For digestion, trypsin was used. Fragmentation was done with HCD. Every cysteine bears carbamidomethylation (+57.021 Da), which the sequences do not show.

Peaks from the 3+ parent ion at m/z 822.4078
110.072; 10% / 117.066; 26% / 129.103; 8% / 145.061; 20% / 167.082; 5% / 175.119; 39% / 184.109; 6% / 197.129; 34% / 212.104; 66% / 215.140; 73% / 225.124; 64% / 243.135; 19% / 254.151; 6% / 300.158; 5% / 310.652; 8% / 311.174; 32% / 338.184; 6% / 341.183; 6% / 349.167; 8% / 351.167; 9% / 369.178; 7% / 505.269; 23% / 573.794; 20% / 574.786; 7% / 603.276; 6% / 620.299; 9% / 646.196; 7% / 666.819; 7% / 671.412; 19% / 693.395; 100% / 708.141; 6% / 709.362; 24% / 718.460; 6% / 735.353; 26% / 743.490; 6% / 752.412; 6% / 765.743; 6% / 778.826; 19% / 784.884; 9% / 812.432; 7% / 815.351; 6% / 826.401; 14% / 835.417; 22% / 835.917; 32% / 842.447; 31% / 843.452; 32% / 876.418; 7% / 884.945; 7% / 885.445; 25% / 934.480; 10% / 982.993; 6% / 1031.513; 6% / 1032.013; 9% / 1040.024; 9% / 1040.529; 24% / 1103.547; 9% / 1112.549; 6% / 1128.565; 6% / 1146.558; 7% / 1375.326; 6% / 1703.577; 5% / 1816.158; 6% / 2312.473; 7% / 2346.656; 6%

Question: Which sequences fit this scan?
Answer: ELGSPNVVTVHADVSKPDDCR[Methyl]R
Chance of being right: 0.85
Lower-ranked matches: none in contention

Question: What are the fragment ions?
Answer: 215.140 a2; 212.104 internal-PN; 225.124 b2-H2O; 175.119 y1; 311.174 internal-PNV; 835.917 y14^2 M+1; 735.353 y12^2; 117.066 internal-GS-CO; 505.269 y3; 835.417 y14^2; 145.061 internal-GS; 573.794 y9^2; 243.135 b2; 826.401 y14-H2O^2; 110.072 imm(H); 934.480 y16^2; 1032.013 y18-NH3^2 M+1; 620.299 y4; 1103.547 y20-NH3^2; 784.884 y13^2; 1040.024 y18^2; 310.652 y4^2; 884.945 y15^2; 369.178 b4-H2O; 666.819 y11^2; 1146.558 y9; 876.418 y15-NH3^2; 341.183 internal-KPD; 184.109 internal-PN-CO; 1031.513 y18-NH3^2; 603.276 y4-NH3; 815.351 y6-NH3; 1128.565 y9-H2O; 982.993 y17-NH3^2; 338.184 internal-TVH; 300.158 b3

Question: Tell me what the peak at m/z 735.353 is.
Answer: Peak m/z 735.353 -> y12^2: the last 12 residues (HADVSKPDDCRR), charge 2+.